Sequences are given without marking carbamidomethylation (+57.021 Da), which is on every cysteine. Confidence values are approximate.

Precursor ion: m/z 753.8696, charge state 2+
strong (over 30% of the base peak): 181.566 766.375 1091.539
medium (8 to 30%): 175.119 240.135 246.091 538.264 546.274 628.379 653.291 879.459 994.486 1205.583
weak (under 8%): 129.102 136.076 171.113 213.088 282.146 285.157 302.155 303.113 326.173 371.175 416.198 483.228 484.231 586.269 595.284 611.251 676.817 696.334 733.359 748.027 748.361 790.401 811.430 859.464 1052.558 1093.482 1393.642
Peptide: LGMNPDILDAYER
Conf.: 99%
Chemical formula: C65H103N17O22S; Precursor error: +4.1 ppm; Intensity explained: 69%; Source protein: 3-isopropylmalate dehydratase (LEU1, P07264); Residues: 425-437; Taxon: Saccharomyces cerevisiae; Observed mass: 1505.725 Da; Specificity: one end was not made by the enzyme; Residues the ladder does not order: A10-E12
Matched peaks: immonium Y 136.076; b2 171.113; y1 175.119; int(PD) 213.088; int(MN) 246.091; b3 302.155; int(GMN) 303.113; int(PDI) 326.173; b4 416.198; y4 538.264; y9^2 546.274; b6-NH3 611.251; y5 653.291; y6-H2O 748.361; y6 766.375; y7 879.459; y8 994.486; y9 1091.539; y10 1205.583; y12 1393.642

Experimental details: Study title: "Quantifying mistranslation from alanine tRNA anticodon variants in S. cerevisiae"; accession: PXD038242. Sample source (organism): Saccharomyces cerevisiae. Sample details: material: cells; medium: medium lacking leucine and uracil. Proteins were subjected to digestion with trypsin. Measured on Orbitrap Eclipse (HCD).